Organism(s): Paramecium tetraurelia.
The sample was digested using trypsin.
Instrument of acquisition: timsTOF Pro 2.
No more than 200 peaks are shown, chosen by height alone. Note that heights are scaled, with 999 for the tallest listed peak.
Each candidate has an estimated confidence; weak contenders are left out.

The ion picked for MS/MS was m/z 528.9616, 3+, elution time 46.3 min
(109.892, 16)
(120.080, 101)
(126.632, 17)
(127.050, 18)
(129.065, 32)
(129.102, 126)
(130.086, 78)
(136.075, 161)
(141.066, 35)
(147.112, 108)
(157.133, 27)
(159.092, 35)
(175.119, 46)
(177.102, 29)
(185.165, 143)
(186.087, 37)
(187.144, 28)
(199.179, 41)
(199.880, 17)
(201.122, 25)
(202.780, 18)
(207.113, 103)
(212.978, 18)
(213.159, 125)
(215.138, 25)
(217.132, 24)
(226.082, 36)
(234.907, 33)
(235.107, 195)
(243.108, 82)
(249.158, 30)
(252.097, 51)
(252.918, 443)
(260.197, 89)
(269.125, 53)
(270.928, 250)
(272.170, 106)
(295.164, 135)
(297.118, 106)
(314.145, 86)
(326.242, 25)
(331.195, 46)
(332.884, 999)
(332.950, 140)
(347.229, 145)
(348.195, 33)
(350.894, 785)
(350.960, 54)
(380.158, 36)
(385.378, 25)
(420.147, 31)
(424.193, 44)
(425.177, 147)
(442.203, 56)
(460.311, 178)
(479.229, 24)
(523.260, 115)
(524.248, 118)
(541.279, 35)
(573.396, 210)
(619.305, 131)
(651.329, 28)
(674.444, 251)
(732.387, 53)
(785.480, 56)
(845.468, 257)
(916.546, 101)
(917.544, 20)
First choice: [+57.0215]-QQQVQNQTLLSLK
Estimated probability: 70%
Alternative assignments: anything else - 30%
Interpreted peaks: {"674.444": "y6", "573.396": "y5", "460.311": "y4", "425.177": "b3-NH3", "347.229": "y3", "129.102": "y1-H2O", "524.248": "b4-NH3", "523.260": "b4-H2O", "147.112": "y1", "297.118": "b2-NH3", "916.546": "y8", "260.197": "y2", "314.145": "b2", "130.086": "y1-NH3", "785.480": "y7-NH3", "442.203": "b3", "424.193": "b3-H2O", "186.087": "b1", "917.544": "y8 M+1"}